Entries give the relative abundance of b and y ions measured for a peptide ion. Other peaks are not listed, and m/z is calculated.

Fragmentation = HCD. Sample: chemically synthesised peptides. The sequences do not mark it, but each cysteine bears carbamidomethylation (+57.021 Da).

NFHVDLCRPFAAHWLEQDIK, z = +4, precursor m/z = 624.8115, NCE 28
931.488	22 <y7>
876.415	4 <b14 2+>
783.375	30 <b13 2+>
746.350	100 <b18 3+>
745.709	47 <y18 3+>
745.409	27 <y6>
726.357	9 <b6>
714.846	26 <b12 2+>
700.023	28 <y17 3+>
679.327	9 <b11 2+>
667.000	11 <y16 3+>
665.321	14 <b16 3+>
632.325	20 <y5>
628.658	13 <y15 3+>
622.307	8 <b15 3+>
613.273	4 <b5>
605.814	3 <y10 2+>
584.612	4 <b14 3+>
570.296	3 <y9 2+>
570.274	3 <b9 2+>
534.777	3 <y8 2+>
522.586	14 <b13 3+>
503.282	3 <y4>
498.246	2 <b4>
466.248	9 <y7 2+>
453.221	2 <b11 3+>
404.212	2 <y10 3+>
399.178	16 <b3>
262.119	4 <b2>
260.197	79 <y2>
147.113	30 <y1>

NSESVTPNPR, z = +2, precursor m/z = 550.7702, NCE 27
986.490	3 <y9>
899.458	42 <y8>
829.369	1 <b8>
770.416	95 <y7>
715.326	1 <b7>
683.383	41 <y6>
618.273	5 <b6>
584.315	100 <y5>
517.225	3 <b5>
493.749	2 <y9 2+>
483.267	75 <y4>
450.233	2 <y8 2+>
418.157	11 <b4>
386.215	2 <y3>
385.711	1 <y7 2+>
331.125	27 <b3>
292.661	2 <y5 2+>
272.172	7 <y2>
202.082	49 <b2>
175.119	1 <y1>

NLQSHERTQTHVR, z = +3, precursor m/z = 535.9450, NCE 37
746.392	16 <y12 2+>
689.850	80 <y11 2+>
625.821	100 <y10 2+>
582.305	36 <y9 2+>
513.776	12 <y8 2+>
449.254	13 <y7 2+>
175.119	15 <y1>

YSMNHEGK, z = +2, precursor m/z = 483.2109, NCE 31
802.351	100 <y7>
715.319	80 <y6>
584.279	35 <y5>
470.236	12 <y4>
401.679	48 <y7 2+>
358.163	10 <y6 2+>
333.177	7 <y3>
251.103	29 <b2>
204.134	14 <y2>
147.113	31 <y1>

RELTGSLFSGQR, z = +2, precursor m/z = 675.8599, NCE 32
1194.611	72 <y11>
1176.601	42 <b11>
1065.569	52 <y10>
1048.542	30 <b10>
991.521	33 <b9>
952.485	35 <y9>
904.489	53 <b8>
851.437	26 <y8>
794.416	9 <y7>
757.420	61 <b7>
707.383	9 <y6>
644.336	26 <b6>
594.299	14 <y5>
588.804	3 <b11 2+>
557.304	8 <b5>
500.283	11 <b4>
496.264	3 <b9 2+>
452.748	3 <b8 2+>
447.231	12 <y4>
399.235	10 <b3>
360.199	22 <y3>
303.178	5 <y2>
286.151	45 <b2>
175.119	100 <y1>

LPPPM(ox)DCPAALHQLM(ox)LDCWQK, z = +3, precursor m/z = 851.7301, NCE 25
1374.629	3 <y10>
1237.570	3 <y9>
1220.549	3 <y20 2+>
1179.554	7 <b11>
1172.023	100 <y19 2+>
1140.009	31 <b19 2+>
1123.497	17 <y18 2+>
1109.512	7 <y8>
1066.470	3 <b10>
1046.970	4 <b18 2+>
996.428	3 <y7>
966.954	9 <b17 2+>
943.939	6 <y15 2+>
852.899	3 <b15 2+>
779.879	2 <y12 2+>
779.381	3 <b14 2+>
722.839	11 <b13 2+>
687.818	3 <y10 2+>
667.312	6 <b6>
658.810	6 <b12 2+>
621.281	8 <y4>
308.197	2 <b3>
211.144	29 <b2>
147.113	7 <y1>

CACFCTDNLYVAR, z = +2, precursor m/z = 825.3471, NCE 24
1418.619	48 <y11>
1404.538	5 <b11>
1305.470	5 <b10>
1258.589	77 <y10>
1142.406	9 <b9>
1111.520	100 <y9>
951.489	59 <y8>
850.442	24 <y7>
800.252	5 <b6>
745.332	4 <y12 2+>
735.415	17 <y6>
709.813	40 <y11 2+>
699.205	6 <b5>
629.798	4 <y10 2+>
621.372	8 <y5>
539.174	16 <b4>
508.288	29 <y4>
392.106	76 <b3>
345.224	25 <y3>
246.156	38 <y2>
232.075	35 <b2>
175.119	12 <y1>

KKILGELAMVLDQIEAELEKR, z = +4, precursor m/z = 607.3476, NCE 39
1343.717	5 <y11>
1230.632	22 <y10>
1115.605	12 <y9>
1083.659	6 <b10>
987.547	43 <y8>
984.591	17 <b9>
972.509	2 <y17 2+>
874.463	100 <y7>
853.551	26 <b8>
822.935	3 <y14 2+>
782.513	18 <b7>
745.420	67 <y6>
721.896	14 <y12 2+>
674.383	34 <y5>
672.362	37 <y11 2+>
669.429	36 <b6>
656.389	4 <b12 2+>
615.820	25 <y10 2+>
558.306	9 <y9 2+>
545.341	28 <y4>
542.333	6 <b10 2+>
540.387	3 <b5>
494.277	10 <y8 2+>
492.799	4 <b9 2+>
483.365	8 <b4>
437.735	4 <y7 2+>
432.257	17 <y3>
427.279	8 <b8 2+>
391.760	5 <b7 2+>
373.214	7 <y6 2+>
370.281	9 <b3>
335.218	3 <b6 2+>
303.214	43 <y2>
257.197	8 <b2>
175.119	57 <y1>
129.102	40 <b2 2+>

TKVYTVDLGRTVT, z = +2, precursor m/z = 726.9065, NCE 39
1223.663	32 <y11>
1124.595	52 <y10>
977.530	7 <b9>
961.531	33 <y9>
860.484	18 <y8>
761.415	21 <y7>
692.398	1 <b6>
676.383	1 <y12 2+>
646.388	89 <y6>
593.329	2 <b5>
567.319	1 <b10 2+>
533.304	14 <y5>
492.282	8 <b4>
489.269	1 <b9 2+>
476.283	4 <y4>
329.218	71 <b3>
230.150	100 <b2>
219.134	1 <y2>
120.066	1 <y1>

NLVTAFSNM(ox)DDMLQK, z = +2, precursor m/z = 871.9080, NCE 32
1515.682	8 <y13>
1416.613	31 <y12>
1315.566	17 <y11>
1244.529	28 <y10>
1097.460	32 <y9>
1010.428	12 <y8>
896.385	5 <y7>
749.350	12 <y6>
658.286	2 <y11 2+>
646.356	3 <b6>
634.323	15 <y5>
622.768	5 <y10 2+>
549.234	2 <y9 2+>
519.296	22 <y4>
499.287	8 <b5>
428.250	15 <b4>
388.255	15 <y3>
327.203	74 <b3>
275.171	11 <y2>
228.134	100 <b2>
147.113	10 <y1>

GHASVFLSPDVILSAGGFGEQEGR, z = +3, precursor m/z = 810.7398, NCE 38
1320.654	8 <y13>
1223.642	20 <b12>
1207.570	38 <y12>
1110.558	39 <b11>
1094.486	89 <y11>
1011.489	42 <b10>
1007.454	47 <y10>
936.417	100 <y9>
879.396	40 <y8>
822.374	16 <y7>
799.410	65 <b8>
712.383	42 <b14 2+>
712.378	42 <b7>
675.306	46 <y6>
618.284	9 <y5>
599.294	34 <b6>
555.783	6 <b11 2+>
506.248	6 <b10 2+>
489.242	25 <y4>
452.225	20 <b5>
400.208	7 <b8 2+>
361.183	11 <y3>
353.157	15 <b4>
300.150	8 <b6 2+>
266.125	16 <b3>
232.140	27 <y2>
195.088	16 <b2>
175.119	30 <y1>

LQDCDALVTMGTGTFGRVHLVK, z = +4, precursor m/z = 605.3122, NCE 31
1113.653	5 <y10>
858.485	9 <y16 2+>
816.356	29 <b7>
808.515	4 <y7>
801.943	18 <y15 2+>
752.409	81 <y14 2+>
703.272	39 <b6>
701.885	50 <y13 2+>
636.365	100 <y12 2+>
632.234	12 <b5>
607.854	16 <y11 2+>
557.330	10 <y10 2+>
496.324	4 <y4>
359.265	13 <y3>
357.177	7 <b3>
270.177	11 <y7 3+>
246.181	23 <y2>
242.150	21 <b2>
147.113	38 <y1>